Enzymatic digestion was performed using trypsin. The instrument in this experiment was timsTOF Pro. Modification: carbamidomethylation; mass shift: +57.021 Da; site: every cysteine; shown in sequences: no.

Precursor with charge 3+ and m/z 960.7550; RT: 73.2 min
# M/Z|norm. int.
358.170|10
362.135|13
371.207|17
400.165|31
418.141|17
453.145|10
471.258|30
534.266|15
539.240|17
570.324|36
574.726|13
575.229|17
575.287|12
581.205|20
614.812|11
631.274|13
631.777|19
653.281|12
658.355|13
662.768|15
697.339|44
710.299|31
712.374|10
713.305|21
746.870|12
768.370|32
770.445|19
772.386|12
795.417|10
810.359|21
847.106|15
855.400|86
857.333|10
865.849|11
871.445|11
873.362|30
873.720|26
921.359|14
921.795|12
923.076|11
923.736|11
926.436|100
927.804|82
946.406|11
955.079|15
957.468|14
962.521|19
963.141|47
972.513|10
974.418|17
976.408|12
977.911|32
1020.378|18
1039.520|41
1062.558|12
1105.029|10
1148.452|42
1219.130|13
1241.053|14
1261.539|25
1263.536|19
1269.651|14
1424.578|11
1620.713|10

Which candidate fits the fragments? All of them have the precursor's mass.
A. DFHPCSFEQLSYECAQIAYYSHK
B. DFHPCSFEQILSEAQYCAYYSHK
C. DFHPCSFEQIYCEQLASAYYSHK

Candidate C, DFHPCSFEQIYCEQLASAYYSHK. The number of matched b and y ions is 12 for A, 13 for B and 19 for C.

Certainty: 0.99
Annotated peaks: 371.207: y3 | 534.266: y4 | 697.339: y5 | 768.370: y6 | 855.400: y7 | 926.436: y8 | 1039.520: y9 | 810.359: y13++ | 1241.053: y20++ | 400.165: b3 | 1020.378: b8 | 1148.452: b9 | 574.726: b9++ | 1261.539: b10 | 631.274: b10++ | 1424.578: b11 | 857.333: b13++ | 921.359: b14++ | 977.911: b15++ | 575.287: y10-H2O++ | 955.079: p-NH3+++ | 418.141: internal-CEQ | 453.145: internal-YCE | 581.205: internal-YCEQ | 575.229: b9++ iso1 | 631.777: b10++ iso1
Apparently also in the isolation window: TQQLVSLSEQNLVDCSTTYGNFGCR (3+, m/z 959.78): 358.170: b3 | 471.258: b4 | 539.240: y4 | 570.324: b5 | 653.281: y5 | 770.445: b7 | 873.362: y7 | 974.418: y8